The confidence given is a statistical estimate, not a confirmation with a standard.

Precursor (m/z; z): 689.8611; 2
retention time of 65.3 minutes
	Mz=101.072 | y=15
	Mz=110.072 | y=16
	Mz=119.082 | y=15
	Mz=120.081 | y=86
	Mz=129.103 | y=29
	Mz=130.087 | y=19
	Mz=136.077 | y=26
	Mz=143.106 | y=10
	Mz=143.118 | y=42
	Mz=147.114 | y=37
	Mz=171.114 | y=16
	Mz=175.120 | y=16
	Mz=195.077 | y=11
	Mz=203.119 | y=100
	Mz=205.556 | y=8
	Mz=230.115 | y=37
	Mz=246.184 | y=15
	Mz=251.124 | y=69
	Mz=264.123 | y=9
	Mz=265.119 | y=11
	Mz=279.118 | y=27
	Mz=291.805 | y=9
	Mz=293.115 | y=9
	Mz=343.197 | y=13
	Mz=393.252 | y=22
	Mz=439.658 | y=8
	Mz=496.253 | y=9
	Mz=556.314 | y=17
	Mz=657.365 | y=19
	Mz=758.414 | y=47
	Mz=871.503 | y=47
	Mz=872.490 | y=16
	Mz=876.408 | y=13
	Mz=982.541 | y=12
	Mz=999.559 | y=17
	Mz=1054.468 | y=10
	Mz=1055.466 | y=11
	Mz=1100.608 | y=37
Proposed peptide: FMTQITTYFVK (0.99)
Monoisotopic mass: 1377.7003 Da
Precursor error: +5.4 ppm
Protein match: Cytochrome B pre-mRNA-processing protein 2 (CBP2, P03874)
Taxon: Saccharomyces cerevisiae
Identified fragments:
* 101.07 = Q immonium
* 120.08 = F immonium
* 129.10 = y1-H2O
* 130.09 = y1-NH3
* 136.08 = Y immonium
* 147.11 = y1
* 230.12 = int. TQ
* 246.18 = y2
* 251.12 = a2
* 265.12 = int. TY
* 279.12 = b2
* 343.20 = int. TQI
* 393.25 = y3
* 556.31 = y4
* 657.37 = y5
* 758.41 = y6
* 871.50 = y7
* 999.56 = y8
* 1100.61 = y9

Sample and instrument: In terms of species, the sample is from Saccharomyces cerevisiae. The sample: material: mitochondria; genotype: wild type; method: Orbitrap Exploris 480, DDA positive mode. Proteins were digested with trypsin. Fragmentation mode: HCD.